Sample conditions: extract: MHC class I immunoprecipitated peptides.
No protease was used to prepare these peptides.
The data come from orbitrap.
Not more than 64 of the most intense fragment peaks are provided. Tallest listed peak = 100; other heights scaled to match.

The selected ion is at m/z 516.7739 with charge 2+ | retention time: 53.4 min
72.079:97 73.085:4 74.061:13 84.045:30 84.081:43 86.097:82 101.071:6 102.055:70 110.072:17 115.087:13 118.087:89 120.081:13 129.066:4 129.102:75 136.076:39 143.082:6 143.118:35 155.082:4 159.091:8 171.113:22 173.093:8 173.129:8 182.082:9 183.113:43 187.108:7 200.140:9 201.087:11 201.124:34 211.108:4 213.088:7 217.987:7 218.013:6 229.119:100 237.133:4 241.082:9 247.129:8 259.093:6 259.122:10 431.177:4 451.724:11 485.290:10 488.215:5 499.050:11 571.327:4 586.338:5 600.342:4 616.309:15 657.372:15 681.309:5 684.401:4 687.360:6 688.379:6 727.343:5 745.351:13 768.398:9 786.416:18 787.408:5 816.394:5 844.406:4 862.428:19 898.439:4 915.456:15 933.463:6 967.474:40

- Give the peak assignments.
  118.087 y1 +V, 247.129 y2 +E, 862.428 y7, 933.463 y8 +A, 171.113 b2 +VA, 485.290 b4 +KW, 586.338 b5 +T, 657.372 b6 +A, 786.416 b7 +E, 915.456 b8 +E, 229.119 y2-H2O, 768.398 b7-H2O, 898.439 b8-NH3, 143.118 a2, 431.177 internal TAEE, 488.215 internal WTAE, 72.079 imm(V), 74.061 imm(T), 84.045 imm(E-H2O), 84.081 imm(K-NH3), 102.055 imm(E), 159.091 imm(W)

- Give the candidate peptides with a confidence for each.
  VAKWTAEEV
ID confidence: high

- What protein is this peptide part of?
  Bifunctional apoptosis regulator (BFAR, Q9NZS9), residues 179 to 187.

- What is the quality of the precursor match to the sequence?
  Calculated m/z: 516.7717; error: +4.3 ppm.

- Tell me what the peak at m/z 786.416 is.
  Ion b7 is the peak at m/z 786.416: the first 7 residues (VAKWTAE), charge 1+.